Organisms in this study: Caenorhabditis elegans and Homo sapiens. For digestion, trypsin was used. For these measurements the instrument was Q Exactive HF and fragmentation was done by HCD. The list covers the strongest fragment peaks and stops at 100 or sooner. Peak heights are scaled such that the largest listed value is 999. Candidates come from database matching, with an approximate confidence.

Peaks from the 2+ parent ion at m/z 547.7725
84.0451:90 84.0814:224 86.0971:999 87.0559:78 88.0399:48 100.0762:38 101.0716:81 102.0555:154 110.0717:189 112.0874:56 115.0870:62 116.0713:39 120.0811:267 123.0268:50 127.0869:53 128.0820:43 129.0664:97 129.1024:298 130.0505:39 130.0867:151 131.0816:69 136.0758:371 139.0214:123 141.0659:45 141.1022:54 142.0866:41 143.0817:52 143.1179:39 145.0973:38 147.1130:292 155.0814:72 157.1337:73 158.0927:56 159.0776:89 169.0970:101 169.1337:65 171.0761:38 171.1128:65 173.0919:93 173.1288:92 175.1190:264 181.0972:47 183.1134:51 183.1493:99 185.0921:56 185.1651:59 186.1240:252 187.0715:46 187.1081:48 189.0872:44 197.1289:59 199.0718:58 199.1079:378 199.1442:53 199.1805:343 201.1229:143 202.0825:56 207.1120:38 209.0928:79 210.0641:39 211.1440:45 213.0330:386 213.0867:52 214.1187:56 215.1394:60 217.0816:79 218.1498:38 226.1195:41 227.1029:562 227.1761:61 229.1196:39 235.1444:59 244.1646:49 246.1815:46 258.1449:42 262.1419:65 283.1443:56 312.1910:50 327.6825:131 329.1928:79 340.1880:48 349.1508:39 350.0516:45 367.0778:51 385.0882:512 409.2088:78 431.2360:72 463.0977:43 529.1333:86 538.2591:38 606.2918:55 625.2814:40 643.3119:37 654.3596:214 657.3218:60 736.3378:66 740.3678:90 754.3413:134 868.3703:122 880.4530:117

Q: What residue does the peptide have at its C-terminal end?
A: K (lysine).

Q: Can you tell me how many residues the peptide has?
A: The peptide is 9 residues long.

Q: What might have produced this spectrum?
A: {"IIENSEFDK": 0.99}

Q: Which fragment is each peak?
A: 147.1130 is y1 | 262.1419 is y2 | 409.2088 is y3 | 625.2814 is y5 | 868.3703 is y7 | 227.1761 is b2 | 129.1024 is y1-H2O | 130.0867 is y1-NH3 | 199.1805 is a2 | 84.0451 is immonium E-H2O | 84.0814 is immonium K-NH3 | 86.0971 is immonium L/I | 87.0559 is immonium N | 88.0399 is immonium D | 102.0555 is immonium E | 120.0811 is immonium F